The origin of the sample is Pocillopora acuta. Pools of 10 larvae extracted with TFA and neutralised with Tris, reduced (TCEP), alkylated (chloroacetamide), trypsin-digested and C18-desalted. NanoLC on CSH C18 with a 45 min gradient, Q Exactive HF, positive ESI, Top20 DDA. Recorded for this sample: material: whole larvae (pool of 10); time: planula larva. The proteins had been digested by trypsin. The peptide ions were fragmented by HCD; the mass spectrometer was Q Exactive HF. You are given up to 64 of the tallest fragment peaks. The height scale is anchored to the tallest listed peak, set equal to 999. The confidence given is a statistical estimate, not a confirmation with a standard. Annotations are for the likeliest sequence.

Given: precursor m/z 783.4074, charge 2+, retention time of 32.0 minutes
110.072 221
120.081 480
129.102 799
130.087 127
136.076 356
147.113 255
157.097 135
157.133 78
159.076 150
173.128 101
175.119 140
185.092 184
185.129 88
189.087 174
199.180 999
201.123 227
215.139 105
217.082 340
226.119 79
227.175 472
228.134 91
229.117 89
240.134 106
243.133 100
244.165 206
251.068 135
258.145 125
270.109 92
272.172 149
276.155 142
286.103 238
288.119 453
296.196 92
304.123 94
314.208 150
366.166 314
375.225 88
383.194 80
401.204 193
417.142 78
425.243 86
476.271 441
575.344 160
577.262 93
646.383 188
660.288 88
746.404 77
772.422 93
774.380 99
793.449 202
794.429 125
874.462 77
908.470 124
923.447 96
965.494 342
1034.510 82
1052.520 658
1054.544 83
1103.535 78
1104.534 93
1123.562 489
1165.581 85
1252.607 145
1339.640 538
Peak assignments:
  147.113 y_1 +K
  276.155 y_2 +E
  375.225 y_3 +V
  476.271 y_4 +T
  575.344 y_5 +V
  646.383 y_6 +A
  793.449 y_7 +F
  908.470 y_8 +D
  965.494 y_9 +G
  1052.520 y_10 +S
  1123.562 y_11 +A
  1252.607 y_12 +E
  1339.640 y_13 +S
  227.175 b_2 +LL
  314.208 b_3 +S
  129.102 y_1-H2O
  130.087 y_1-NH3
  258.145 y_2-H2O
  1034.510 y_10-H2O
  296.196 b_3-H2O
  425.243 b_4-H2O
  199.180 a_2
  159.076 internal AS
  173.128 internal LS-CO
  189.087 internal SE-CO
  201.123 internal LS
  217.082 internal SE
  229.117 internal VE
  270.109 internal SEA-H2O
  288.119 internal SEA
  401.204 internal LSEA
  120.081 immonium F
First choice: LLSEASGDFAVTVEK [near certain, 99%]
Chemical formula: C69H112N16O25 | Mass error: +1.1 ppm | Matched intensity: 69% | Bonds covered: 13 of 14 | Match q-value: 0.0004 | From protein: Very long-chain specific acyl-CoA dehydrogenase, mitochondrial (PMEA_00024334, A0AAU9XIG6) | Position in protein: 516-530 | Order taken from the database: none